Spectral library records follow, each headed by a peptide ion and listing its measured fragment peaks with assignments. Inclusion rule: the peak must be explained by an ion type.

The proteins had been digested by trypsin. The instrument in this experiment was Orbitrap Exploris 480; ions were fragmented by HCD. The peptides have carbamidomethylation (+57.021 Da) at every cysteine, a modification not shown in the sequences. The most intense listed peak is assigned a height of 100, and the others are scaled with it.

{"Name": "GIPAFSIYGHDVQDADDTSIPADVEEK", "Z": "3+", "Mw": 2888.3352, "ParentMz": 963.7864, "peakList": [[120.080, 13, "F immonium"], [129.101, 12, "y1-18"], [136.075, 16, "Y immonium"], [141.101, 13, "internal PA-28"], [143.117, 27, "a2"], [147.112, 7, "y1"], [169.096, 26, "internal PA"], [171.112, 7, "b2"], [235.107, 4, "internal FS"], [258.144, 5, "y2-18"], [268.164, 4, "b3"], [276.156, 5, "y2"], [284.123, 10, "internal PAD"], [316.162, 8, "internal PAF"], [383.189, 6, "internal PADV"], [385.185, 4, "y7-18^2"], [387.187, 7, "y3-18"], [394.192, 6, "y7^2"], [405.198, 7, "y3"], [504.264, 12, "y4"], [512.228, 8, "internal PADVE"], [619.286, 6, "y5"], [641.272, 9, "internal PADVEE"], [690.331, 5, "y6"], [787.377, 100, "y7"], [892.388, 5, "b17-18^2"], [900.459, 13, "y8"], [987.493, 14, "y9"], [1088.530, 12, "y10"], [1203.558, 9, "y11"], [1318.579, 6, "y12"], [1504.644, 4, "y14"]]}
Confidence: near certain, 99%

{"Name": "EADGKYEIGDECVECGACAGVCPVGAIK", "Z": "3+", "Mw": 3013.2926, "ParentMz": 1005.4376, "peakList": [[129.101, 50, "y1-18"], [130.085, 14, "y1-17"], [133.042, 66, "C(cam) immonium"], [136.075, 30, "Y immonium"], [147.112, 35, "y1"], [186.123, 12, "internal GK"], [260.105, 13, "internal CV"], [260.196, 19, "y2"], [289.095, 39, "internal CGA"], [290.078, 14, "internal EC"], [325.187, 16, "internal PVGA"], [388.251, 62, "y4"], [389.148, 15, "internal ECV"], [501.236, 13, "b5"], [584.371, 91, "y6"], [646.285, 14, "b6-18"], [664.292, 17, "b6"], [744.403, 90, "y7"], [775.321, 16, "b7-18"], [793.344, 20, "b7"], [843.471, 17, "y8"], [888.403, 28, "b8-18"], [900.493, 100, "y9"], [906.416, 37, "b8"], [945.425, 13, "b9-18"], [963.431, 13, "b9"], [971.529, 73, "y10"], [1078.474, 15, "b10"], [1131.560, 77, "y11"], [1202.602, 20, "y12"], [1207.505, 20, "b11"], [1259.612, 38, "y13"], [1367.551, 14, "b12"], [1419.660, 29, "y14"], [1466.609, 15, "b13"], [1548.692, 33, "y15"], [1595.679, 15, "b14"]]}
Confidence: near certain, 99%